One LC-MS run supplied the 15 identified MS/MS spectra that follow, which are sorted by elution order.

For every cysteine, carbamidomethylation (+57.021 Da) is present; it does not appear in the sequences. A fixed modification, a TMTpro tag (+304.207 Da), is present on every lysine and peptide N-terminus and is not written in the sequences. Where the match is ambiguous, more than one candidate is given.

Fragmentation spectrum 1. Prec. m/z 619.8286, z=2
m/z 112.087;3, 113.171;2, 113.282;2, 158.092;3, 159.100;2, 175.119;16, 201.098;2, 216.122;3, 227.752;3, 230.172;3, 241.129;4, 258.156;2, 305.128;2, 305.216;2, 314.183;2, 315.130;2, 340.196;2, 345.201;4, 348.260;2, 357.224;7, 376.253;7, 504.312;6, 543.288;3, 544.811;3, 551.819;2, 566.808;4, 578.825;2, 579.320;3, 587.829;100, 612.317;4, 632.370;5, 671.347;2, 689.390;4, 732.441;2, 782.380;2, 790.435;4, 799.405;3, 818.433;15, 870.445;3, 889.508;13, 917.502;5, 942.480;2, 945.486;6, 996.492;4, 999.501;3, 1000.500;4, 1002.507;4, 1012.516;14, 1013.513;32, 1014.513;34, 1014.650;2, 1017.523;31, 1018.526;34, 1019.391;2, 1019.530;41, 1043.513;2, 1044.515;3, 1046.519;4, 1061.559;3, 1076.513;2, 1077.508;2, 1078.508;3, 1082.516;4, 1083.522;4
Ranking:
#1 AQQGEVM[Oxidation]R	highly likely, 90%
Peaks accounted for:
R-17 immonium 112.087
y1-17 158.092
y1 175.119
y2-64 258.156
y2-17 305.128
whole tag 305.216
a1 348.260
y3-64 357.224
b1 376.253
b2 504.312
y5-64 543.288
parent-64^2 587.829
b3 632.370
y6-64 671.347
b4 689.390
a5 790.435
y7-64 799.405
b5 818.433
a6 889.508
b6 917.502
b7-18 1046.519

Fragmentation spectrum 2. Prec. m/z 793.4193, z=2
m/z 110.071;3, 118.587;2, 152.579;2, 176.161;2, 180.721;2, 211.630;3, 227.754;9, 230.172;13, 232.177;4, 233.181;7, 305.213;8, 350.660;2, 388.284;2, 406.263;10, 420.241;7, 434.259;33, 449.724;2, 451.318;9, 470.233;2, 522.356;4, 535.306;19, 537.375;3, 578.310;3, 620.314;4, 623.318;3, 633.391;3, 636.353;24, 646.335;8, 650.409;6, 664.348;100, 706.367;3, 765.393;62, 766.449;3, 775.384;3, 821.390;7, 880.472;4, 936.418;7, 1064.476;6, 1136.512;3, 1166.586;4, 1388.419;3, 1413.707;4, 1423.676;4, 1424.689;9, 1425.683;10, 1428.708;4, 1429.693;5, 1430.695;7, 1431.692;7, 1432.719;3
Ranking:
#1 DSAQDDQAK	highly likely, 90%
Peaks accounted for:
whole tag 305.213
b1 420.241
y1 451.318
y2 522.356
b3 578.310
y3-17 633.391
y3 650.409
b4 706.367
b5 821.390
y5 880.472
b6 936.418
b7 1064.476
y8 1166.586

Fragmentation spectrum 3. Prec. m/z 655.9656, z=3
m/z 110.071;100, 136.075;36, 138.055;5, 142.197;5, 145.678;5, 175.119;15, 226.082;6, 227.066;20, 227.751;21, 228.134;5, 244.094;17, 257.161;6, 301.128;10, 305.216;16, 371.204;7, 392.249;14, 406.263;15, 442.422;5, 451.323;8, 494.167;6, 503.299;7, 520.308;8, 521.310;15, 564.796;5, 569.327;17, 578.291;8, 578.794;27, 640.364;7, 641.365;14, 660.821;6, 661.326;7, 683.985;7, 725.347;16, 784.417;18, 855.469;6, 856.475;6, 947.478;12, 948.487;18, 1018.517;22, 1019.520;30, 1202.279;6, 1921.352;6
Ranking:
#1 TYASGYAHYEEQEN	almost certain, 99%
Peaks accounted for:
H immonium 110.071
Y immonium 136.075
y2-18 244.094
internal HY 301.128
whole tag 305.216
b1 406.263
b2 569.327
b8^2 578.291
b3 640.364
b5 784.417
b6 947.478
b7 1018.517

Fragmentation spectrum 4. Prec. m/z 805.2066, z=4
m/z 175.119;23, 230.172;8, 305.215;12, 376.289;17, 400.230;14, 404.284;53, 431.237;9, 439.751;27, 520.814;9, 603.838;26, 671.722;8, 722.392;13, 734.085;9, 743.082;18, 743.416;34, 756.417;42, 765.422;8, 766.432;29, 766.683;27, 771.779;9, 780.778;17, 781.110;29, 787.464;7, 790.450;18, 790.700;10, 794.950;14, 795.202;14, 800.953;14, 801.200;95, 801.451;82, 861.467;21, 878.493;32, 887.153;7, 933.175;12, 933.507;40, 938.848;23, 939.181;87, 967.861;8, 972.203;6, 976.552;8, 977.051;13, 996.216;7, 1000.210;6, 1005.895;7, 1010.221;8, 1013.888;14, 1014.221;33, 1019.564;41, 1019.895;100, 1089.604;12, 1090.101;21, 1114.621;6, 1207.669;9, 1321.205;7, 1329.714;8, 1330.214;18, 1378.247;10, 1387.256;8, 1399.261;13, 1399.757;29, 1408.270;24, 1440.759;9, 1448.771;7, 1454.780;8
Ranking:
#1 VPASQPRPESKPESQIPPQRPQR	highly likely, 90%
Peaks accounted for:
y1 175.119
whole tag 305.215
a1 376.289
y3 400.230
b1 404.284
y7-17^2 431.237
y7^2 439.751
b7^2 520.814
y10^2 603.838
b15^3 743.082
b15^3+i 743.416
b16^3 780.778
b16^3+i 781.110
b5 787.464
parent-17^4 800.953
y7-17 861.467
y7 878.493
y22^3 938.848
y14^2 976.552
y14^2+i 977.051
y16^2 1089.604
y16^2+i 1090.101
y18-17^2 1207.669
y22-17^2 1399.261
y22-17^2+i 1399.757

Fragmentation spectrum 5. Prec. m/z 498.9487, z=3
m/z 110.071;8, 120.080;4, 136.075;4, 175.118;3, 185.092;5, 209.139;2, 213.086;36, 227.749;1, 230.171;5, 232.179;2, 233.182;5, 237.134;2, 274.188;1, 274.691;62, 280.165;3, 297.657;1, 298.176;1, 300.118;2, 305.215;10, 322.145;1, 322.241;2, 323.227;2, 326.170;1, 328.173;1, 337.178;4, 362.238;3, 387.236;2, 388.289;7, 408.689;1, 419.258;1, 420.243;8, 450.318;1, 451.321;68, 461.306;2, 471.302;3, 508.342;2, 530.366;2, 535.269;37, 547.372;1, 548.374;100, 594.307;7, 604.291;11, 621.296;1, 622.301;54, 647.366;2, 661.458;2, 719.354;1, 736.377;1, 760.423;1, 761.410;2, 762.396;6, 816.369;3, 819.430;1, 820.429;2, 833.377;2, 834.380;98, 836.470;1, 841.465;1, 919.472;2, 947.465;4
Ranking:
#1 DDSPDLPK	almost certain, 99%
Peaks accounted for:
internal SP 185.092
internal PD 213.086
y2^2 274.691
internal DSP 300.118
whole tag 305.215
internal PDL 326.170
b1 420.243
y1 451.321
y2-18 530.366
b2 535.269
y2 548.374
a3 594.307
b3-18 604.291
b3 622.301
y3 661.458
b4 719.354
b5-18 816.369
b5 834.380
a6 919.472
b6 947.465

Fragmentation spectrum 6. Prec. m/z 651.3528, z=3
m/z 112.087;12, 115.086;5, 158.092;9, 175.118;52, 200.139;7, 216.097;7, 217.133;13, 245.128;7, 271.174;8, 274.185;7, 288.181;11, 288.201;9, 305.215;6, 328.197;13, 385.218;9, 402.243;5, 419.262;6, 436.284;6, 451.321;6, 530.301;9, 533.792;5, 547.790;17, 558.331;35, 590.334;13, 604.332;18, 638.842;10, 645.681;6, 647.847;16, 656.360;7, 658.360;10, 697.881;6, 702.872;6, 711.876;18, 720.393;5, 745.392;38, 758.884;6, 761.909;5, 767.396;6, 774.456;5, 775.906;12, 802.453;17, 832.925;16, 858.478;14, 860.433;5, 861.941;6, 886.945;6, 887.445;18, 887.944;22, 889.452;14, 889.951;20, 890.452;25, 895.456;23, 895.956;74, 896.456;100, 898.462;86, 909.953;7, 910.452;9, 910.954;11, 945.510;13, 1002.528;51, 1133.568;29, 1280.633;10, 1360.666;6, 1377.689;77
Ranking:
#1 NRPFMGSISQQNIR	almost certain, 99%
Peaks accounted for:
R-17 immonium 112.087
y1-17 158.092
y1 175.118
internal SQ 216.097
internal PF-28 217.133
internal PF 245.128
y2-17 271.174
b2^2 288.181
y2 288.201
whole tag 305.215
b3-17^2 328.197
y3-17 385.218
y3 402.243
b1 419.262
y4 530.301
b7^2 547.790
b2-17 558.331
b8^2 604.332
b9-18^2 638.842
parent-17^3 645.681
b9^2 647.847
y5 658.360
b10-18^2 702.872
b10^2 711.876
y6 745.392
y13-17^2 758.884
y13^2 767.396
b11^2 775.906
b4-17 802.453
b12^2 832.925
y7 858.478
y8 945.510
y9 1002.528
y10 1133.568
y11 1280.633
y12-17 1360.666
y12 1377.689

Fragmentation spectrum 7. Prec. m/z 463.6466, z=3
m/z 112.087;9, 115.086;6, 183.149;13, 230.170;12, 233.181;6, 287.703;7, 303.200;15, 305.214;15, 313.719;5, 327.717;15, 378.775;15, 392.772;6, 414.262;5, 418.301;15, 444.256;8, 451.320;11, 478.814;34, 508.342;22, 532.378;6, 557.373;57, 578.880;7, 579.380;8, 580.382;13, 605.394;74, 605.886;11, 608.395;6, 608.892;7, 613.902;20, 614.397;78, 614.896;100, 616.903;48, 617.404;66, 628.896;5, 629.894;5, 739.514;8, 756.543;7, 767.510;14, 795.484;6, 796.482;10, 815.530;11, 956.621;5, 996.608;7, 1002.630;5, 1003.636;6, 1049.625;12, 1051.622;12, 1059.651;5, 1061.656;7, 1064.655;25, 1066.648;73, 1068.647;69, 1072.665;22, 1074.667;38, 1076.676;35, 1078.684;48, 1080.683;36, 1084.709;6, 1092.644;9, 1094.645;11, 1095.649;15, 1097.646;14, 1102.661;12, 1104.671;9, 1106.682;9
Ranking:
#1 LRPLPGK	almost certain, 99%
Peaks accounted for:
R-17 immonium 112.087
b2^2 287.703
y3^2 303.200
whole tag 305.214
b3-17^2 327.717
b4^2 392.772
b1 418.301
y1 451.320
y2 508.342
b2-17 557.373
y3 605.394
b4-17 767.510
y5 815.530

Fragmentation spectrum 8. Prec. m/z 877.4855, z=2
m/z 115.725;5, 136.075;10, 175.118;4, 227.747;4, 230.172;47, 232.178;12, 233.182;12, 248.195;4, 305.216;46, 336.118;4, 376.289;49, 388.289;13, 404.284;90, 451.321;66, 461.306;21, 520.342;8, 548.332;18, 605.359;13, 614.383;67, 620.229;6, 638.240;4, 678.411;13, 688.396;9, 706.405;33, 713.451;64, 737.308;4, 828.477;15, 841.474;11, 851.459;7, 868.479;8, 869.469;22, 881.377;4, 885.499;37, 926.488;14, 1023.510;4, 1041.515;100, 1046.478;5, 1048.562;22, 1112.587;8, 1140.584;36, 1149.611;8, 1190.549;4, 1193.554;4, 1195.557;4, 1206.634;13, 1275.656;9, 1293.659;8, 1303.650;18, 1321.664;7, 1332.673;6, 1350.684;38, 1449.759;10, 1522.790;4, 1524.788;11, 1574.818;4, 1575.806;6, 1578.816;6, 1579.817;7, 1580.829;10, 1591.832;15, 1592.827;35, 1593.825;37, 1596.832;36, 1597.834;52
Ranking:
#1 VGSGTYGDVYK	almost certain, 99%
Peaks accounted for:
Y immonium 136.075
whole tag 305.216
internal YGD 336.118
a1 376.289
b1 404.284
y1 451.321
b2 461.306
a3 520.342
b3 548.332
b4 605.359
y2 614.383
a5 678.411
b5-18 688.396
b5 706.405
y3 713.451
y4 828.477
a6 841.474
b6-18 851.459
parent-18^2 868.479
b6 869.469
y5 885.499
b7 926.488
b8-18 1023.510
b8 1041.515
y6 1048.562
a9 1112.587
b9 1140.584
y7 1149.611
y8 1206.634
y9-18 1275.656
y9 1293.659
b10 1303.650
y10-18 1332.673
y10 1350.684

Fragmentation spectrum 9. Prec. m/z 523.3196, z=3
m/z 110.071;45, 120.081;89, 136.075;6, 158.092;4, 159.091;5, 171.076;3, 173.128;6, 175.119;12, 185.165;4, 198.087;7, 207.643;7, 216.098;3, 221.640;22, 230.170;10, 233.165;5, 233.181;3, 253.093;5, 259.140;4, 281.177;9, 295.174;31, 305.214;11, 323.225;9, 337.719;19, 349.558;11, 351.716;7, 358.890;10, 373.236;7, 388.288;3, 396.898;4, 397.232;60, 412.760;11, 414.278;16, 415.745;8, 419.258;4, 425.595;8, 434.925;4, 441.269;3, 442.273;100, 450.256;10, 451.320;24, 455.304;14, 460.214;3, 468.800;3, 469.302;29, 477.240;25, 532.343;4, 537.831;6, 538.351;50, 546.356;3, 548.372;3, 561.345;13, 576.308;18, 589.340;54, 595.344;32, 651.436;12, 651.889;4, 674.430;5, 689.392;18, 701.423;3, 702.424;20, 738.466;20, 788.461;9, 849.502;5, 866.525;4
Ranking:
#1 HFIQSLSK	almost certain, 99%
Peaks accounted for:
H immonium 110.071
F immonium 120.081
internal QS-18 198.087
internal QS 216.098
b1^2 221.640
b2^2 295.174
whole tag 305.214
b3^2 351.716
a1 414.278
b4^2 415.745
b1 442.273
b5-18^2 450.256
y1 451.320
y2 538.351
a2 561.345
b2 589.340
y3 651.436
a3 674.430
b3 702.424
y4 738.466
y5-17 849.502
y5 866.525

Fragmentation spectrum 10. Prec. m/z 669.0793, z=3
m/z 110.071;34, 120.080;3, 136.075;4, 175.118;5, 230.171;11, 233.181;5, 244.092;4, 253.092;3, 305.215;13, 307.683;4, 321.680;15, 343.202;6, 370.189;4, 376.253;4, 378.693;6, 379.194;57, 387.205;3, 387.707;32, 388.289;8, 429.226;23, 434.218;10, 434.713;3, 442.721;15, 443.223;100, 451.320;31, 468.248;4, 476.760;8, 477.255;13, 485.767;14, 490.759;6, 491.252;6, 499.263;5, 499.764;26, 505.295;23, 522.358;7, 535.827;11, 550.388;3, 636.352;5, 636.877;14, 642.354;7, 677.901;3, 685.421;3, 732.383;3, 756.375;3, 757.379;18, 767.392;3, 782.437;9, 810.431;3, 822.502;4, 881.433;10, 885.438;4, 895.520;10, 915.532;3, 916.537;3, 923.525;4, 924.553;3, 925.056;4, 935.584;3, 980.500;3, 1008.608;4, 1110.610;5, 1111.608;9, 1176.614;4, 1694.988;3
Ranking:
#1 KFADIGNTVK	highly likely, 90%
Peaks accounted for:
F immonium 120.080
whole tag 305.215
y1 451.320
b4^2 535.827
y2 550.388
b7^2 677.901
y5 822.502
y6 935.584

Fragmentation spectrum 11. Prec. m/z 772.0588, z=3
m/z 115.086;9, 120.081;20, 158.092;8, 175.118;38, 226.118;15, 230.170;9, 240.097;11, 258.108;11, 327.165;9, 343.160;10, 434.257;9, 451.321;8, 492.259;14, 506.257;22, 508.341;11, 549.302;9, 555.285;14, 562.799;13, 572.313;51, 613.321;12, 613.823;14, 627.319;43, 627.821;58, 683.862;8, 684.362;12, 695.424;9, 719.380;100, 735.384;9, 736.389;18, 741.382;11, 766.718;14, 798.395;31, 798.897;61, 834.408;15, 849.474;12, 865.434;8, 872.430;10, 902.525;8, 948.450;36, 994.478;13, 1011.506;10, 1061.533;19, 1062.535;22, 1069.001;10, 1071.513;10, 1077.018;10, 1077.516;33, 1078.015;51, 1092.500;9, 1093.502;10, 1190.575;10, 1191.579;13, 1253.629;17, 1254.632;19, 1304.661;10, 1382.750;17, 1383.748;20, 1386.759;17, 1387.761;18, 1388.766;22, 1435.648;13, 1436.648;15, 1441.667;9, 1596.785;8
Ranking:
#1 RYEEELEINDFPQTAR	almost certain, 99%
Peaks accounted for:
F immonium 120.081
y1-17 158.092
y1 175.118
internal PQ 226.118
internal PQT 327.165
internal IND 343.160
b5^2 506.257
y5-17 555.285
b6^2 562.799
y5 572.313
b7^2 627.319
b7^2+i 627.821
b8^2 683.862
b8^2+i 684.362
y6 719.380
b3-17 736.389
b10^2 798.395
y7 834.408
b4-17 865.434
y8 948.450
b5-17 994.478
b5 1011.506
y9 1061.533
y9+i 1062.535
y10 1190.575
y10+i 1191.579
b7 1253.629
b7+i 1254.632

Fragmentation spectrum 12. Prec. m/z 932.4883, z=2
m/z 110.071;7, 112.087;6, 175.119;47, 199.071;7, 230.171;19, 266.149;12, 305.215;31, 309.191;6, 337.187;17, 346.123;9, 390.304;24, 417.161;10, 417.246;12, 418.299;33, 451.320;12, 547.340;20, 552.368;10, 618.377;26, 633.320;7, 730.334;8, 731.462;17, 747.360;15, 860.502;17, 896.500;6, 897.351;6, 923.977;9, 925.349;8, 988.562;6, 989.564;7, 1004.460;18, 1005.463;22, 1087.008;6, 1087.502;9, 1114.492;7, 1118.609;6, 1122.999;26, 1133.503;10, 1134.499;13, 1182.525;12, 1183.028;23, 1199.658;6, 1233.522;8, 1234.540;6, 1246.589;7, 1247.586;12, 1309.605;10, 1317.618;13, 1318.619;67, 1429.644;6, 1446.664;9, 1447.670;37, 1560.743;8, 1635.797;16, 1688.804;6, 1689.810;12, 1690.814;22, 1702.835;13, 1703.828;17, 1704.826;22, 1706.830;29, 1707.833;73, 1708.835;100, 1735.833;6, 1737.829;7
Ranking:
#1 IEALEQENSELER	almost certain, 99%
Peaks accounted for:
R-17 immonium 112.087
y1 175.119
whole tag 305.215
a1 390.304
y3 417.246
b1 418.299
b2 547.340
b3 618.377
y5 633.320
y6-17 730.334
b4 731.462
y6 747.360
b5 860.502
parent-17^2 923.977
b6 988.562
b6+i 989.564
y8 1004.460
y8+i 1005.463
y9 1133.503
y9+i 1134.499
y10 1246.589
y11 1317.618
y12-17 1429.644
y12 1446.664

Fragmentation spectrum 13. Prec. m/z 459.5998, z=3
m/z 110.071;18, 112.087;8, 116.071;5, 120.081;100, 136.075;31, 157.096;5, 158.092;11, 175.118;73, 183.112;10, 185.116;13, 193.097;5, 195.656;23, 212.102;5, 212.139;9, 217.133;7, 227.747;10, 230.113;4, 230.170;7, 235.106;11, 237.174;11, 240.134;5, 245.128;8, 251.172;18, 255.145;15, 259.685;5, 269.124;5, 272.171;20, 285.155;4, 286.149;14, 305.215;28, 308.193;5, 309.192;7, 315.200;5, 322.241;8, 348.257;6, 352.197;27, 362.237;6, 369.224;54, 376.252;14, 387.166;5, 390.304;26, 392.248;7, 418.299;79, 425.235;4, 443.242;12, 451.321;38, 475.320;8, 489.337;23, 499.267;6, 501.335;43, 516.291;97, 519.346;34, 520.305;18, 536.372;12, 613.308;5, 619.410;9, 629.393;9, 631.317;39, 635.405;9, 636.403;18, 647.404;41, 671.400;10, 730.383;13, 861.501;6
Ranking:
#1 ITQVDFPPR	almost certain, 99%
Peaks accounted for:
R-17 immonium 112.087
F immonium 120.081
y1-17 158.092
y1 175.118
y3^2 185.116
internal TQ-18 212.102
internal FP-28 217.133
internal TQ 230.113
internal FP 245.128
y2-17 255.145
y2 272.171
whole tag 305.215
y3-17 352.197
y3 369.224
a1 390.304
b1 418.299
y4-17 499.267
b2-18 501.335
y4 516.291
b2 519.346
y5-18 613.308
a3 619.410
b3-18 629.393
y5 631.317
b3 647.404
y6 730.383
b5 861.501

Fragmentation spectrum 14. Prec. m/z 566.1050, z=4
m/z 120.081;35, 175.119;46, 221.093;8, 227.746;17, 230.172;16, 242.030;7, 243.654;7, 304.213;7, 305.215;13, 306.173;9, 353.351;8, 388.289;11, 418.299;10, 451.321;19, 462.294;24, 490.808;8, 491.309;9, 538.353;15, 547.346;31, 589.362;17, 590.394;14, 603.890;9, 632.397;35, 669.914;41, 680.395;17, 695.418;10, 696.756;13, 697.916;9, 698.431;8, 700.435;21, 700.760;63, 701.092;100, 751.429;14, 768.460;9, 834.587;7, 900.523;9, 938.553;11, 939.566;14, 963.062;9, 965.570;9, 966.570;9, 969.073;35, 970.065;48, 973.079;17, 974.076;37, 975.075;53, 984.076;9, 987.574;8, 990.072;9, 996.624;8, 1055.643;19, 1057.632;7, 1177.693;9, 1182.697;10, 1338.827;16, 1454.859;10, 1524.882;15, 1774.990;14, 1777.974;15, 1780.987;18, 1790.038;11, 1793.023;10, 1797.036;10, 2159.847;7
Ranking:
#1 KADGLLGMFLKR	almost certain, 99%
Peaks accounted for:
F immonium 120.081
y1 175.119
y2^2 304.213
whole tag 305.215
b3^2 462.294
b4^2 490.808
b4^2+i 491.309
b5^2 547.346
y2-17 590.394
b6^2 603.890
b7^2 632.397
y9^2 669.914
b8^2 697.916
y6 1055.643
y9 1338.827
y11 1524.882

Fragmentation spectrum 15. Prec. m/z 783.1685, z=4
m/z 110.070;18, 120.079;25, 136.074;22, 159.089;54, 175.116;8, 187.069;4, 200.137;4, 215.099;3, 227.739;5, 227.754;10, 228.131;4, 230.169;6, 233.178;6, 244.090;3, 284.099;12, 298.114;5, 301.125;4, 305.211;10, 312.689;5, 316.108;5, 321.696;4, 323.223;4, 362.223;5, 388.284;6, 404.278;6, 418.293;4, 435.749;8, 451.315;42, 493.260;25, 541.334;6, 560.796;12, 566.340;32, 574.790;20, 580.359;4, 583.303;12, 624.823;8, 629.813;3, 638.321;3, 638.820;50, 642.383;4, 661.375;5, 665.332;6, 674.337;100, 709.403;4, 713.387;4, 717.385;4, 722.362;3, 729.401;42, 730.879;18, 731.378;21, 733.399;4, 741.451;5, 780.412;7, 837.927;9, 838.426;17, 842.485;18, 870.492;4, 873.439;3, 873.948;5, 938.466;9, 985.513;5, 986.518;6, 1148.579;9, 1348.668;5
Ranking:
#1 VHTVEDYQAIVDAEWNILYDK	almost certain, 99%
Peaks accounted for:
H immonium 110.070
Y immonium 136.074
W immonium 159.089
internal DA 187.069
internal NI-28 200.137
internal VD 215.099
internal NI 228.131
internal WN 301.125
whole tag 305.211
b3-18^2 312.689
internal DAE 316.108
b3^2 321.696
b4-18^2 362.223
b1 404.278
b5^2 435.749
y1 451.315
b6^2 493.260
b2 541.334
y2 566.340
b7^2 574.790
b8-18^2 629.813
b8^2 638.820
b3 642.383
b9-18^2 665.332
b9^2 674.337
b10-17^2 722.362
y3 729.401
b10^2 730.879
b10^2+i 731.378
b4 741.451
b11^2 780.412
b12^2 837.927
y4 842.485
b5 870.492
b13^2 873.439
b13^2+i 873.948
b6 985.513
b6+i 986.518
b7 1148.579

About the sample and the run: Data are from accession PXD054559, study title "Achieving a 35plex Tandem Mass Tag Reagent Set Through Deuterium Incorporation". Species of origin: Homo sapiens. Sample details: material: cells. Proteolysis: trypsin. Fragmentation = HCD.